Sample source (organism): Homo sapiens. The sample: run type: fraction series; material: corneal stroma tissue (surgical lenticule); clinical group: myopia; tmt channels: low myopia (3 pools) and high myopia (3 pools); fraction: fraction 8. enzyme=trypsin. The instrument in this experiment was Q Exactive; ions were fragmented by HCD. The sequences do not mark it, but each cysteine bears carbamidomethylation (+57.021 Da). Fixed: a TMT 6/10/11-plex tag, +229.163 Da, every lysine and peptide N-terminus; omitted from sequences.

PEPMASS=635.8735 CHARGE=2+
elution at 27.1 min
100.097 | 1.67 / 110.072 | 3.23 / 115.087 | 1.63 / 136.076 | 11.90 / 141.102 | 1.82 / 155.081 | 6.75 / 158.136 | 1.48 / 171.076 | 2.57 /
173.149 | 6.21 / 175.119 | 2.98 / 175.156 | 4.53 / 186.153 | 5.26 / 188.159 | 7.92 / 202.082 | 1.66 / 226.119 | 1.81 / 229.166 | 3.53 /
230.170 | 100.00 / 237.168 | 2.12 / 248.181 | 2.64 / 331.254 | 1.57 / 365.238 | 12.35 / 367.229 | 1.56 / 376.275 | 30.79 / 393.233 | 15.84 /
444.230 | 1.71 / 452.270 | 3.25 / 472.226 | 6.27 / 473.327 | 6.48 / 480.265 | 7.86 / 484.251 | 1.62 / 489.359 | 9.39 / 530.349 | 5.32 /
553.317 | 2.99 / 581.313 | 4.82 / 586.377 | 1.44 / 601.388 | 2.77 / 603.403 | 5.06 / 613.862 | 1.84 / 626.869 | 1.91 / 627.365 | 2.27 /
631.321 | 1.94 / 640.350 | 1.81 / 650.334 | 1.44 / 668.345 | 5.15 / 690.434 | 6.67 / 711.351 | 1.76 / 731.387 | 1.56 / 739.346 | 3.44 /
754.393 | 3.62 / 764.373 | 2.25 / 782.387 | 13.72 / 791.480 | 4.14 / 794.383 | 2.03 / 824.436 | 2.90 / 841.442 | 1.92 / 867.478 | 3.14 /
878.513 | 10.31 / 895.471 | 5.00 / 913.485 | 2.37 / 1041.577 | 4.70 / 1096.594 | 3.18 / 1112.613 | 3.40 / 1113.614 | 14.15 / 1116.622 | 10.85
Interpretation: YSTSNIK
Probability: 0.99
Formula: C51[13C]8H97N11[15N]2O17 | Calculated mass: 1269.7334 Da | Error: -0.8 ppm | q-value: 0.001 | Protein: Complement C5 (C5, P01031) | Neutral mass: 1269.732 Da | Termini: one end was not made by the enzyme
Fragment matches: 136.076: immonium Y, 230.170: intact tag, 365.238: a1, 376.275: y1, 393.233: b1, 452.270: a2, 480.265: b2, 489.359: y2, 553.317: a3, 581.313: b3, 586.377: y3-17, 603.403: y3, 626.869: precursor-18^2, 627.365: precursor-17^2, 640.350: a4, 650.334: b4-18, 668.345: b4, 690.434: y4, 754.393: a5, 764.373: b5-18, 782.387: b5, 791.480: y5, 867.478: a6, 878.513: y6, 895.471: b6